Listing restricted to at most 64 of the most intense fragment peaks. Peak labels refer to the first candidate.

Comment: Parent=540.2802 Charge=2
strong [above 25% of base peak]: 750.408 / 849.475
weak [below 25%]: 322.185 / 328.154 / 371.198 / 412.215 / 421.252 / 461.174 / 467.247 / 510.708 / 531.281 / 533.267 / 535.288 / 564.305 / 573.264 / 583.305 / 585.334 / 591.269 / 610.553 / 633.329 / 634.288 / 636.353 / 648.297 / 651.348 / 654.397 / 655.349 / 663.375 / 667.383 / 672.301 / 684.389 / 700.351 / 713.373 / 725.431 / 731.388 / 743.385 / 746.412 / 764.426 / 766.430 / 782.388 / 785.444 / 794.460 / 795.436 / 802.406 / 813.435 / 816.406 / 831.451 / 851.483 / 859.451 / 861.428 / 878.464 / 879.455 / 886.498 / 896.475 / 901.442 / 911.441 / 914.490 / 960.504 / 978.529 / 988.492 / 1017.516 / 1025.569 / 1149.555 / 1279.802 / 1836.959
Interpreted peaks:
651.348: y5
750.408: y6 +V
849.475: y7 +V
978.529: y8 +E
585.334: b5
700.351: b6 +D
813.435: b7 +L
914.490: b8 +T
633.329: y5-H2O
831.451: y7-H2O
960.504: y8-H2O
795.436: b7-H2O
896.475: b8-H2O
785.444: a7
886.498: a8
531.281: p-H2O++
371.198: internal-VRD
Suggested sequence: TEVVRDLTF, probability 0.90
Molecular formula: C48H78N12O16 | Error: -18.5 ppm | Explained intensity: 53% | Bond coverage: 8 of 8 | Protein: WD repeat and SOCS box-containing protein 1 (WSB1, Q9Y6I7) | Residues whose order the peaks leave open: none

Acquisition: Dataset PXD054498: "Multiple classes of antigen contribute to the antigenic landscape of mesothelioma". Sample species: Homo sapiens. Experimental condition: material: pleural effusion cells; clinical group: epithelioid malignant pleural mesothelioma; extract: HLA class I peptides (W6/32 immunoprecipitation). Digestion enzyme: none used. These spectra were measured on Bruker Daltonics timsTOF series.